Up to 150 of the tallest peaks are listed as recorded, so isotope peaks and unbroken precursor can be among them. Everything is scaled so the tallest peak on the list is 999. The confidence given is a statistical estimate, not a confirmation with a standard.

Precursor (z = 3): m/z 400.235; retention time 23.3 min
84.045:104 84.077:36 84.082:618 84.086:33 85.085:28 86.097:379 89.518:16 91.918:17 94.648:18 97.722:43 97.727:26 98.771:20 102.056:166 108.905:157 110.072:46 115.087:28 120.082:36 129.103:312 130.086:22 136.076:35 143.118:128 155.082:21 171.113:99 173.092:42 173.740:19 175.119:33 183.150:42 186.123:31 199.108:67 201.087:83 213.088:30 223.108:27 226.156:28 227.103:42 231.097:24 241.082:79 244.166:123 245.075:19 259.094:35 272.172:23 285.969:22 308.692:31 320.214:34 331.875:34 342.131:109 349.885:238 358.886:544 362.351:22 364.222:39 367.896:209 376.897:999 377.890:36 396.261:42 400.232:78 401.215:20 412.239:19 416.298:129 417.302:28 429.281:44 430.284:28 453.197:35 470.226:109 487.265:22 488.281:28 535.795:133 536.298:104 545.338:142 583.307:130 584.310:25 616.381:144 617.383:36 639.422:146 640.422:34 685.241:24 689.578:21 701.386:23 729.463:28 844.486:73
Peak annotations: immonium E-H2O at 84.045; immonium K-NH3 at 84.082; immonium K-NH3 isotope at 85.085; immonium L/I at 86.097; immonium E at 102.056; y1-H2O at 129.103; y1-NH3 at 130.086; b2 at 226.156; b4-NH3++ at 227.103; y5++ at 308.692; PED internal at 342.131; precursor+++ at 400.232; y3 at 416.298; y3 isotope at 417.302; b4-NH3 at 453.197; b4 at 470.226; y8++ at 487.265; y9++ at 535.795; y9++ isotope at 536.298; y4 at 545.338; b5 at 583.307; b5 isotope at 584.310; y5 at 616.381; y5 isotope at 617.383; y6 at 729.463; y7 at 844.486
Proposed peptide: KPEDIAEIRK
ID confidence: 99%
Modified residues: none | Formula: C52H91N15O17 | Calculated monoisotopic mass: 1197.6717 Da | Bonds covered: 7 of 9 | Protein: Pyruvate kinase (NEMVEDRAFT_v1g157664, A7RER9) | Location: 242-251 | Species: Nematostella vectensis | Order not fixed by the main ion series: I8-K10

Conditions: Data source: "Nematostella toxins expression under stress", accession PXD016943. The sample was taken from Nematostella vectensis. Recorded for this sample: material: whole polyps (3 females pooled); strain: North Carolina population; treatment: control (20 °C, normal conditions). Enzyme used for proteolysis: trypsin. Instrument = Q Exactive; fragmentation = HCD.